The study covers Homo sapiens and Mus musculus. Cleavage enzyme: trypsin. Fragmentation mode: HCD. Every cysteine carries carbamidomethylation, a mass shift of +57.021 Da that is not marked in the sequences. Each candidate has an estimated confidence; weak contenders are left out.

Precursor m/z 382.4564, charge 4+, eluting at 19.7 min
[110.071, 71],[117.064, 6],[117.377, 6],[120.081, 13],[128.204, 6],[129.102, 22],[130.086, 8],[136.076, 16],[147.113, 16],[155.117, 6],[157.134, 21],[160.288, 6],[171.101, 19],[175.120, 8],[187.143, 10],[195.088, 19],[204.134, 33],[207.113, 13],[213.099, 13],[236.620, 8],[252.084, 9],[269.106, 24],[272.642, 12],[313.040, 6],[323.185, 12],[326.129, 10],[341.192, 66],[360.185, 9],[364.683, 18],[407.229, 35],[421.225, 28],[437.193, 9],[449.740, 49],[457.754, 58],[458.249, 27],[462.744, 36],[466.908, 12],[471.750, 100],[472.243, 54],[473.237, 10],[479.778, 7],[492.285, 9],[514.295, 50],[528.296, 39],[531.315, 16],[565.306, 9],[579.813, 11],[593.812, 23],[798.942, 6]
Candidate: ACRRPSLTIMHGK
How sure: almost certain, 99%
Modifications: only the fixed ones
Formula: C63H111N23O17S2
Error: -0.3 ppm
Explained intensity: 59%
Bonds covered: 8 of 12
Order taken from the database: A1-R4, P5-S6
Explained peaks: 471.750 is b8++, 110.071 is immonium H, 341.192 is y3, 472.243 is y4, 528.296 is b9++, 462.744 is b8-H2O++, 204.134 is y2, 421.225 is b7++, 269.106 is int. MH, 593.812 is b10++, 129.102 is y1-H2O, 195.088 is int. HG, 171.101 is y3++, 364.683 is b6++, 147.113 is y1, 323.185 is y3-H2O, 272.642 is b4++, 473.237 is int. CRR, 326.129 is int. MHG, 360.185 is a3, 130.086 is y1-NH3, 236.620 is y4++